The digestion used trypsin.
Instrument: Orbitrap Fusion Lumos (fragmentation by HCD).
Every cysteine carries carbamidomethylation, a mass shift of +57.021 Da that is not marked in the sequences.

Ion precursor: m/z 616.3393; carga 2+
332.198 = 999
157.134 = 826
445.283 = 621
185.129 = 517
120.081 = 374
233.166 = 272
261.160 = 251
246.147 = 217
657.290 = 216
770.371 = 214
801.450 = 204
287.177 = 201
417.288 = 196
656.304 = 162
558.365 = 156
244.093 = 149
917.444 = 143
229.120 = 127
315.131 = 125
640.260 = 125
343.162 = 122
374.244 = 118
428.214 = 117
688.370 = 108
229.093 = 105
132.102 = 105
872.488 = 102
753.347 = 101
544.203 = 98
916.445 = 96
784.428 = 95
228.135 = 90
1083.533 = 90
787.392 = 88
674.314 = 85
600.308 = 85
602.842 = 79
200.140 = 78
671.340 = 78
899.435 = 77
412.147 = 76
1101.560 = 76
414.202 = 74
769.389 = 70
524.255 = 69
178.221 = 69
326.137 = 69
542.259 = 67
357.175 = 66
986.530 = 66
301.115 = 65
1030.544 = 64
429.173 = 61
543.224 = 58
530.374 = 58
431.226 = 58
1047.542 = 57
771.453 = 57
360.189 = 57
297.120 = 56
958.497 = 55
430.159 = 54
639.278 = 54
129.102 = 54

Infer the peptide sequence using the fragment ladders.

A neutral mass of 1230.664 Da follows from the precursor at m/z 616.3393 with charge 2+.

y series, reading in from the C-terminus, initial value water plus a proton (19.018):
y1 132.102: +113.084 = L/I
y2 246.147: +114.045 = N
y3 360.189: +114.042 = N
y4 431.226: +71.037 = A
y6 674.314: +243.088 = tentatively D + Q, or E + N, or G + W, order unknown
y7 787.392: +113.078 = L/I
y9 1047.542: +260.150 = tentatively F + L/I, order unknown
The whole peptide (MH+) lies 184.13 above the last y ion, matching tentatively A + L/I, order unknown

b-ion ladder, read starting at the N-terminus, from a single proton (1.007):
b2 185.129: +184.122 = tentatively A + L/I, order unknown
b3 332.198: +147.069 = F
b4 445.283: +113.085 = L/I
b5 558.365: +113.082 = L/I
b7 801.450: +243.085 = tentatively D + Q, or E + N, or G + W, order unknown
b8 872.488: +71.038 = A
b9 986.530: +114.042 = N
From the final b ion to the whole peptide (MH+ minus water): 227.13 = tentatively A + R, or L/I + N, or Q + V, order unknown

Reading, N- to C-terminus: (184.122 Da)FLL(243.085 Da)ANNL (unresolved stretches are given as masses). L stands for leucine or isoleucine, which have the same mass.

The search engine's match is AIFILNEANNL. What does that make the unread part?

184.122 Da is AI, whose residues add up to 184.121.
243.085 Da is NE, whose residues add up to 243.086.
Calculated mass 1230.661 Da; observed 1230.664 Da.

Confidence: 0.99
Matched peaks: imm. F at 120.081, y1 at 132.102, a2 at 157.134, b2 at 185.129, y2-H2O at 228.135, int. NN at 229.093, y2-NH3 at 229.120, int. IF-CO at 233.166, int. NE at 244.093, y2 at 246.147, int. IF at 261.160, int. NEA-H2O at 297.120, int. NEA at 315.131, b3 at 332.198, y3-NH3 at 343.162, int. LNE at 357.175, y3 at 360.189, int. IFI at 374.244, y4-NH3 at 414.202, a4 at 417.288, int. LNEA at 428.214, int. NEAN at 429.173, y4 at 431.226, b4 at 445.283, a5 at 530.374, y5-H2O at 542.259, b5 at 558.365, y6-H2O at 656.304, y6-NH3 at 657.290, y6 at 674.314, y7-H2O at 769.389, y7-NH3 at 770.371, b7-NH3 at 784.428, y7 at 787.392, b7 at 801.450, b8 at 872.488, b9 at 986.530, y9 at 1047.542, b10-NH3 at 1083.533